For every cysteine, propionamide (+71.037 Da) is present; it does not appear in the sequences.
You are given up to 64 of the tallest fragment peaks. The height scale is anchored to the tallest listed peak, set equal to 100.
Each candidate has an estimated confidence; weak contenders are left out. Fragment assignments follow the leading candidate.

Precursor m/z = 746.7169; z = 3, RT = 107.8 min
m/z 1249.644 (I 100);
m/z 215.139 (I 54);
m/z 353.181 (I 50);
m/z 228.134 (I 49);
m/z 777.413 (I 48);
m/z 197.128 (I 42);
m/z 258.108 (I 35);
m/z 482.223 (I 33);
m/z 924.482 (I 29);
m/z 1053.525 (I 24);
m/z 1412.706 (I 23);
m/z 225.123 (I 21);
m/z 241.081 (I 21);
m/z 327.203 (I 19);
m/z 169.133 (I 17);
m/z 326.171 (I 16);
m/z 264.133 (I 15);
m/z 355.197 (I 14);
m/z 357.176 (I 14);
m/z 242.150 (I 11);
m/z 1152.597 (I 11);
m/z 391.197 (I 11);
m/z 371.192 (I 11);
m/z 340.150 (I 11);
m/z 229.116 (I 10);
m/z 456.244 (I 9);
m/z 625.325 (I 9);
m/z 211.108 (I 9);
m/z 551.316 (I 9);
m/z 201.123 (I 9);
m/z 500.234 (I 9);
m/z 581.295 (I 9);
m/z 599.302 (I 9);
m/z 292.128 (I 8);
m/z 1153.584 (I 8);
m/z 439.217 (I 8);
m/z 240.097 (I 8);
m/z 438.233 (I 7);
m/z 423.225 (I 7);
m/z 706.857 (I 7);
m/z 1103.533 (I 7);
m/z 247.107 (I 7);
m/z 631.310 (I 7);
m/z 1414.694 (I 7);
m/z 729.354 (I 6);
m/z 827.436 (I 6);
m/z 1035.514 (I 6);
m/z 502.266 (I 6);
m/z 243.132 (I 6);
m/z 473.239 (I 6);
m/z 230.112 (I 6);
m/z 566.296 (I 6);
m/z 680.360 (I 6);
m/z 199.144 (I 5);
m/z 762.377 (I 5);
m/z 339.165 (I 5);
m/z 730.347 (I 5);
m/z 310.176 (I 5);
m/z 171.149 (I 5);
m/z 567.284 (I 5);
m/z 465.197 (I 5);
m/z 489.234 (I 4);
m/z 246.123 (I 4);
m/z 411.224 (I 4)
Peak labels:
169.13 → PV-CO internal
171.15 → VV-CO internal
197.13 → PV internal
199.14 → VV internal
201.12 → EV-CO internal
211.11 → EV-H2O internal
215.14 → a(2)
225.12 → b(2)-H2O
228.13 → VQ internal
229.12 → EV internal
230.11 → QE-CO internal
240.10 → QE-H2O internal
242.15 → LQ internal
243.13 → b(2)
258.11 → QE internal
264.13 → QY-CO internal
292.13 → QY internal
326.17 → PVE internal
327.20 → VVQ internal
339.17 → QEV-H2O internal
353.18 → b(3)-H2O
355.20 → PEK internal
357.18 → QEV internal
371.19 → b(3)
391.20 → VQY internal
423.23 → y(3)
456.24 → QEVV internal
473.24 → PVEF internal
482.22 → b(4)-H2O
489.23 → YPVE internal
500.23 → b(4)
502.27 → FPEK internal
551.32 → y(4)
581.30 → b(5)-H2O
599.30 → b(5)
625.33 → y(10)++
631.31 → PEKFE internal
680.36 → y(5)
706.86 → y(11)++
762.38 → y(12)-NH3++
777.41 → y(6)
924.48 → y(7)
1035.51 → y(8)-H2O
1053.53 → y(8)
1152.60 → y(9)
1249.64 → y(10)
1412.71 → y(11)
Interpretation: ELQEVVQYPVEFPEKFEK
Confidence in the match: 99%
Alternatives: nothing close
PTMs: none; Error: +1.5 ppm; Residues the ladder does not order: E1-L2, V6-Q7, F16-K18

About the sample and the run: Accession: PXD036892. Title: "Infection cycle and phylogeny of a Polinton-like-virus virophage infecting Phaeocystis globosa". Sample conditions: method: Q Exactive HF. Digestion enzyme: trypsin. The method of fragmentation was HCD.